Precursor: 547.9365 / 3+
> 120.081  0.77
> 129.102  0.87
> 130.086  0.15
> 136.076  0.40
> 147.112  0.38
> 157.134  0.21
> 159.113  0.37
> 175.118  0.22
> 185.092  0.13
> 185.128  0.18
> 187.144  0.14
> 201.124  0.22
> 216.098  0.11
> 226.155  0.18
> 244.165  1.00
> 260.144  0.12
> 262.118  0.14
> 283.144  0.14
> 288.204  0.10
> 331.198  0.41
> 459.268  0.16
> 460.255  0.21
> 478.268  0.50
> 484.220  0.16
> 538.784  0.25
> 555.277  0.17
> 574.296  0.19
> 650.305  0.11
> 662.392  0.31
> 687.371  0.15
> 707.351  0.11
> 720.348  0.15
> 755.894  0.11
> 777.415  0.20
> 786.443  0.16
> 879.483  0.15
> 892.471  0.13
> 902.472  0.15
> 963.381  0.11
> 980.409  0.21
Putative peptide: MKNFETNDLAFSPK
P(correct): 0.99
Not ruled out: none
PTMs: none
Formula: C73H112N18O23S
Theoretical neutral mass: 1640.7868 Da
Error: +0.5 ppm
Explained intensity: 64%
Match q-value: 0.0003
Neutral mass: 1640.788 Da
Order not shown by the fragments: N3-E5, T6-N7, L9-A10
Assignments:
> 120.081  0.77 imm F
> 129.102  0.87 y1-H2O
> 130.086  0.15 y1-NH3
> 136.076  0.40 ?
> 147.112  0.38 y1
> 157.134  0.21 LA-CO internal
> 159.113  0.37 ?
> 175.118  0.22 ?
> 185.092  0.13 SP internal
> 185.128  0.18 LA internal
> 187.144  0.14 ?
> 201.124  0.22 ?
> 216.098  0.11 TN internal
> 226.155  0.18 y2-H2O
> 244.165  1.00 y2
> 260.144  0.12 b2
> 262.118  0.14 NF internal
> 283.144  0.14 ?
> 288.204  0.10 ?
> 331.198  0.41 y3
> 459.268  0.16 ?
> 460.255  0.21 y4-H2O
> 478.268  0.50 y4
> 484.220  0.16 ?
> 538.784  0.25 ?
> 555.277  0.17 ?
> 574.296  0.19 ?
> 650.305  0.11 b5
> 662.392  0.31 y6
> 687.371  0.15 ?
> 707.351  0.11 ?
> 720.348  0.15 ?
> 755.894  0.11 y13++
> 777.415  0.20 y7
> 786.443  0.16 ?
> 879.483  0.15 ?
> 892.471  0.13 ?
> 902.472  0.15 ?
> 963.381  0.11 b8-NH3
> 980.409  0.21 b8

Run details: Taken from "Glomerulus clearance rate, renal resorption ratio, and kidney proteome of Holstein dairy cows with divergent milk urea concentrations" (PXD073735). Sample source (organism): Bos taurus. Experimental condition: strain: German Holstein; material: kidney cortex and medulla; medium: total mixed ration, 15% crude protein. Proteins were digested with trypsin. Spectra from Q Exactive HF.